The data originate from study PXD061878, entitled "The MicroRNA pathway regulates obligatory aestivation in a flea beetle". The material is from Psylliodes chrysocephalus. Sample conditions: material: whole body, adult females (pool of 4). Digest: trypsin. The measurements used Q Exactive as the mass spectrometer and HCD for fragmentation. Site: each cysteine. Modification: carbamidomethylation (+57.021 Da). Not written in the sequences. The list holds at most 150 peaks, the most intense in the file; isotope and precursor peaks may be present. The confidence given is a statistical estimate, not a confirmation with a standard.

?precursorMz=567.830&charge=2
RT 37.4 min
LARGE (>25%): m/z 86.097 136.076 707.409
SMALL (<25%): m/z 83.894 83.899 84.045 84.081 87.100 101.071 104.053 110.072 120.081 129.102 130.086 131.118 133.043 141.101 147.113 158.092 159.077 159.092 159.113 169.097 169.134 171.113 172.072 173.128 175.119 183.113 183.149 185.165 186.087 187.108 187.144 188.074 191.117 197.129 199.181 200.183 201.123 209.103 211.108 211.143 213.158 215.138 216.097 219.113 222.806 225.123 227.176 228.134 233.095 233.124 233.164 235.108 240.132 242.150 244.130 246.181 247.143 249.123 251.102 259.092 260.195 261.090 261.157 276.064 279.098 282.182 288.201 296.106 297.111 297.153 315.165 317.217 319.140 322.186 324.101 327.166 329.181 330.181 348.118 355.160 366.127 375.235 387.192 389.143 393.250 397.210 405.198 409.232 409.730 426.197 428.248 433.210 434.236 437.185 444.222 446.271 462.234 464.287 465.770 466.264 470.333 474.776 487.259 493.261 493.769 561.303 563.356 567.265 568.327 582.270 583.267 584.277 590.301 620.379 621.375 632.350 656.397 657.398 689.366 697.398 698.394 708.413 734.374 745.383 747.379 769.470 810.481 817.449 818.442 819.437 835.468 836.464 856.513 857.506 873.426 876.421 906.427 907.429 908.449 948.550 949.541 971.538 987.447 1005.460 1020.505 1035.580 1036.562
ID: VSIQSGVAFVK (0.99)
Formula: C52H87N13O15 | Theoretical neutral mass: 1133.6445 Da | Share of listed intensity explained: 49% | Bond coverage: 10 of 10 | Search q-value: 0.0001 | Neutral mass: 1133.645 Da
Fragment annotation:
- imm(Q-NH3), 84.045
- imm(K-NH3), 84.081
- imm(L/I), 86.097
- imm(L/I) 13C, 87.100
- imm(Q), 101.071
- imm(F), 120.081
- y1-H2O, 129.102
- y1-NH3, 130.086
- y1, 147.113
- a2, 159.113
- b2-H2O, 169.097
- VA internal, 171.113
- SI-CO internal, 173.128
- SI-H2O internal, 183.113
- b2, 187.108
- AF-CO internal, 191.117
- SI internal, 201.123
- QS internal, 216.097
- AF internal, 219.113
- GVA internal, 228.134
- IQ internal, 242.150
- SGV internal, 244.130
- y2, 246.181
- FV internal, 247.143
- y5(2+), 282.182
- SGVA internal, 315.165
- SIQ internal, 329.181
- SIQ internal 13C, 330.181
- y3, 393.250
- y8-H2O(2+), 409.232
- y8-H2O(2+) 13C, 409.730
- b4, 428.248
- y4, 464.287
- y9-H2O(2+), 465.770
- y9-NH3(2+), 466.264
- y9(2+), 474.776
- y5, 563.356
- y6, 620.379
- y7, 707.409
- y7 13C, 708.413
- y8-H2O, 817.449
- y8-NH3, 818.442
- y8, 835.468
- y9, 948.550
- y10, 1035.580
Probably co-isolated: MEEDWASLR (2+, m/z 568.76): y1 175.119, b2 261.090, y2 288.201, y3 375.235, y4 446.271, y5 632.350, y6 747.379, y7 876.421, y8 1005.460